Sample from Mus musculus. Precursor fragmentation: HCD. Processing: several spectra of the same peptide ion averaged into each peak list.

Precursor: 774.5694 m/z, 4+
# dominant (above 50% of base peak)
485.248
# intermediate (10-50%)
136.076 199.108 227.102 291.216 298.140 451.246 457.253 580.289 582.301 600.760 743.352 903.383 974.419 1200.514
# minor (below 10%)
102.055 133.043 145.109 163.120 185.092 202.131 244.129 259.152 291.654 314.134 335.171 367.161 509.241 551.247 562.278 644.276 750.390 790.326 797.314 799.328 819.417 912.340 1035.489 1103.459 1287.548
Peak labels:
291.216 y1 +K(+144.10)
451.246 y2 +C(+57.02)
580.289 y3 +E
743.352 y4 +Y
903.383 y5 +C(+57.02)
974.419 y6 +A
1103.459 y7 +E
1200.514 y8 +P
600.760 y8++
1287.548 y9 +S
644.276 y9++
202.131 b1 +(+144.10)-G
259.152 b2 +G
485.248 b4 +PE
582.301 b5 +P
750.390 b7 +PA
562.278 y3-H2O
819.417 b8-H3PO4
1035.489 b10-H3PO4
457.253 a4
185.092 int. SP
199.108 int. PE-CO
227.102 int. PE
298.140 int. PEA
314.134 int. SPE
102.055 imm. E
133.043 imm. C(cam)
136.076 imm. Y
145.109 intact tag
Candidates:
  (+144.10)-GGPEPPAS(+79.97)SEMDDNSLSPEAC(+57.02)YEC(+57.02)K(+144.10)	uncertain
  (+144.10)-GGPEPPASS(+79.97)EMDDNSLSPEAC(+57.02)YEC(+57.02)K(+144.10)	uncertain
  (+144.10)-GGPEPPASSEMDDNS(+79.97)LSPEAC(+57.02)YEC(+57.02)K(+144.10)	outside chance
The peaks do not settle the modification site.
Organism: Mus musculus